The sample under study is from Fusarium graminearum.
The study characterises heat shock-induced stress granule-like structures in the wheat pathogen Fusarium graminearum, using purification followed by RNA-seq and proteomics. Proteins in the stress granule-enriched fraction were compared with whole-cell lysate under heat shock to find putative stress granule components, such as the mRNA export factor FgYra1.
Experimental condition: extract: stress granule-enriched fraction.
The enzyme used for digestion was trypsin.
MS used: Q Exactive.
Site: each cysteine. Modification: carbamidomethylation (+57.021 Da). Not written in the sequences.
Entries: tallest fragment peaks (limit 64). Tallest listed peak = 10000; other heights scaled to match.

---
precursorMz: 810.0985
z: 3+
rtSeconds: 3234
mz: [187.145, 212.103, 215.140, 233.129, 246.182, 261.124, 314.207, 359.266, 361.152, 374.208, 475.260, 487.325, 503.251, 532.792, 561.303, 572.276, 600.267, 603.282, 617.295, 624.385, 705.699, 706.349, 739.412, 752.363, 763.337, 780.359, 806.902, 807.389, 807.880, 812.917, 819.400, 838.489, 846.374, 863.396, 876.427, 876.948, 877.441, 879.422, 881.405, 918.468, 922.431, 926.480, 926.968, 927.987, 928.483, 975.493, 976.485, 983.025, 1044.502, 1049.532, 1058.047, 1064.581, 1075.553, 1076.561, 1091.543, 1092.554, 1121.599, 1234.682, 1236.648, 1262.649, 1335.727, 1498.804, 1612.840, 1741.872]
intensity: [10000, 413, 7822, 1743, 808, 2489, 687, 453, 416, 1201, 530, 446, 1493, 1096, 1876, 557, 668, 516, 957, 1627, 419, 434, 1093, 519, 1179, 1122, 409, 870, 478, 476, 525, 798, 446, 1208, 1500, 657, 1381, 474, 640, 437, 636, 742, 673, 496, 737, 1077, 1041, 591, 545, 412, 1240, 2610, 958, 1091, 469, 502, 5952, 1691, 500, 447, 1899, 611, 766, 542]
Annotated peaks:
* 246.182 = y2+
* 359.266 = y3+
* 487.325 = y4+
* 624.385 = y5+
* 739.412 = y6+
* 838.489 = y7+
* 1064.581 = y9+
* 532.792 = y9++
* 1121.599 = y10+
* 561.303 = y10++
* 1234.682 = y11+
* 1335.727 = y12+
* 1498.804 = y13+
* 1612.840 = y14+
* 1741.872 = y15+
* 927.987 = y16++
* 1058.047 = y18++
* 705.699 = y18+++
* 215.140 = b2+
* 314.207 = b3+
* 475.260 = y8-H2O++
* 1049.532 = y18-NH3++
* 1075.553 = b9-H2O+
* 187.145 = a2+
* 233.129 = int PY-CO
* 261.124 = int PY
* 374.208 = int PYL
* 503.251 = int PYLE
* 617.295 = int PYLEN
* 780.359 = int PYLENY
* 928.483 = y16++ isotope
* 1076.561 = b9-H2O+ isotope
Call: TIVPYLENYTIGPEVDHQIVK [0.99]
Modifications: none
Theoretical neutral mass: 2427.2686 Da
Error: +2.1 ppm
Observed mass: 2427.274 Da
Order not fixed by the main ion series: T1-I2, P4-Y5, P13-E14, V20-K21